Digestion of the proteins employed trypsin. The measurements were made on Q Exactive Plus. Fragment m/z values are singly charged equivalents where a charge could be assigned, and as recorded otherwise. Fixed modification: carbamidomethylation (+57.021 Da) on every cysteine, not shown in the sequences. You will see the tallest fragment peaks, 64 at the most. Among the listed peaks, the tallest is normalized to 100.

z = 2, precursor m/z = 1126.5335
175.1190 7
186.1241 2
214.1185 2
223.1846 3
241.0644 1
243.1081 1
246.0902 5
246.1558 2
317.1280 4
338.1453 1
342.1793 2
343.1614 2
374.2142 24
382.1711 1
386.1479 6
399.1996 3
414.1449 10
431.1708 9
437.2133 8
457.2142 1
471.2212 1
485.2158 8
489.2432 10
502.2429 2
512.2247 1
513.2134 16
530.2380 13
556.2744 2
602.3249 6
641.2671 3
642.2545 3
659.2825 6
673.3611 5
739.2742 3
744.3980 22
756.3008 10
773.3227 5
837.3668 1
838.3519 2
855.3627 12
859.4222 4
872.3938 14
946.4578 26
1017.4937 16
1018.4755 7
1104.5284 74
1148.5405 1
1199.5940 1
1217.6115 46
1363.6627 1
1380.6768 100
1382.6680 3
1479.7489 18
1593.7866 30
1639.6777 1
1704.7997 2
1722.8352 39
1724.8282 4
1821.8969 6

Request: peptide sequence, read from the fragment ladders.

The precursor at m/z 1126.5335 with charge 2+ has a neutral mass of 2251.052 Da.

y fragments, read from the C-terminus, starting with one water and one proton (19.018):
y1 175.1190: +156.1012 = R
y2 246.1558: +71.0368 = A
y3 374.2142: +128.0584 = Q
y4 489.2432: +115.0290 = D
y5 602.3249: +113.0817 = L/I
y6 673.3611: +71.0362 = A
y7 744.3980: +71.0369 = A
y8 859.4222: +115.0242 = D
y9 946.4578: +87.0356 = S
y10 1017.4937: +71.0359 = A
y11 1104.5284: +87.0347 = S
y12 1217.6115: +113.0831 = L/I
y13 1380.6768: +163.0653 = Y
y14 1479.7489: +99.0721 = V
y15 1593.7866: +114.0377 = N
y16 1722.8352: +129.0486 = E
y17 1821.8969: +99.0617 = V
From the end of the y ladder to the whole peptide (MH+): 430.16 = residues not identified by this step

Starting from a proton (1.007), the b series reads from the N-terminus:
b ion 246.0902: +245.0829 = a gap that could be M + N
b ion 317.1280: +71.0378 = A
b ion 431.1708: +114.0428 = N
b ion 530.2380: +99.0672 = V
b ion 659.2825: +129.0445 = E
b ion 773.3227: +114.0402 = N
b ion 872.3938: +99.0711 = V
b ion 1148.5405: +276.1467 = a gap that could be L/I + Y

Sequence with mass gaps: <245.0829>ANVENVYLSASDAALDQAR. Mass does not tell L from I, so L stands for either.

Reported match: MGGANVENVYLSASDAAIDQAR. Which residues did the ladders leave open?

245.0829: MGG, 245.083 by calculation
Peptide mass: 2251.054 Da (calculated).

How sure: 99%
Annotated peaks:
y1: 175.1190
int. NV-CO: 186.1241
int. NV: 214.1185
int. GAN: 243.1081
b3: 246.0902
y2: 246.1558
b4: 317.1280
int. GANV: 342.1793
int. NVE: 343.1614
y3: 374.2142
b5-NH3: 414.1449
b5: 431.1708
y4: 489.2432
a6: 502.2429
b6-H2O: 512.2247
b6-NH3: 513.2134
b6: 530.2380
y5: 602.3249
b7-H2O: 641.2671
b7-NH3: 642.2545
b7: 659.2825
y6: 673.3611
y7: 744.3980
b8-NH3: 756.3008
b8: 773.3227
b9-NH3: 855.3627
y8: 859.4222
b9: 872.3938
y9: 946.4578
y10: 1017.4937
y11: 1104.5284
b11: 1148.5405
y12-H2O: 1199.5940
y12: 1217.6115
y13: 1380.6768
y14: 1479.7489
y15: 1593.7866
y16: 1722.8352
y17: 1821.8969